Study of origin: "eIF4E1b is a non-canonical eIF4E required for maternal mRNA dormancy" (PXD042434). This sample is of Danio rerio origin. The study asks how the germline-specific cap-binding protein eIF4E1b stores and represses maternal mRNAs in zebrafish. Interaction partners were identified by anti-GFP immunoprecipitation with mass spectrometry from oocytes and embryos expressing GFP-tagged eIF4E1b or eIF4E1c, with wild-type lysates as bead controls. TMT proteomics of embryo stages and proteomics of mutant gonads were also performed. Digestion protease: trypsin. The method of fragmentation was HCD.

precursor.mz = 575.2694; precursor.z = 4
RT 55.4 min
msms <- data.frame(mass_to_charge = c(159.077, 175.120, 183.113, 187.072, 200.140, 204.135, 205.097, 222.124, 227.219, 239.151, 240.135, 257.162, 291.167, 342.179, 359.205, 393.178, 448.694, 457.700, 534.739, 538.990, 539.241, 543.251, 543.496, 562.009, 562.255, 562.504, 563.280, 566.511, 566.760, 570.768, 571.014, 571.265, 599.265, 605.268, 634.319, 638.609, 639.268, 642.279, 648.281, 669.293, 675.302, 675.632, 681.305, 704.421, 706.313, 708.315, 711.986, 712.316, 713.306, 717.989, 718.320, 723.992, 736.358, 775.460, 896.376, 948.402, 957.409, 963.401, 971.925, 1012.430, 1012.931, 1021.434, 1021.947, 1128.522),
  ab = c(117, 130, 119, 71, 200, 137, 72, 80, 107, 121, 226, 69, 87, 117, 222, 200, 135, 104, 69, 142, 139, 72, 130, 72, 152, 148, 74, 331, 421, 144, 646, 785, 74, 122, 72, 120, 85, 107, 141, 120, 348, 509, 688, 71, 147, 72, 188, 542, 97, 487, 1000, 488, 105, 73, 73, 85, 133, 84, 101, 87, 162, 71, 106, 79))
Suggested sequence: KQVEAERDELADELASNASGK with a calcium ion in place of two protons (+37.947 Da); the site is not settled (90%)
Organism: Danio rerio | Neutral mass: 2297.048 Da
Labelled peaks:
mz,ion
204.135,y2
291.167,y3
563.280,y6
634.319,y7
457.700,y9²⁺
605.268,y17³⁺
971.925,y18²⁺
648.281,y18³⁺
681.305,y19³⁺
723.992,y20³⁺
257.162,b2
717.989,b20³⁺
896.376,y9-H2O
448.694,y9-H2O²⁺
963.401,y18-NH3²⁺
239.151,b2-H2O
240.135,b2-NH3
570.768,p-H2O⁴⁺
571.014,p-NH3⁴⁺
571.265,p-NH3⁴⁺ isotope
718.320,b20³⁺ isotope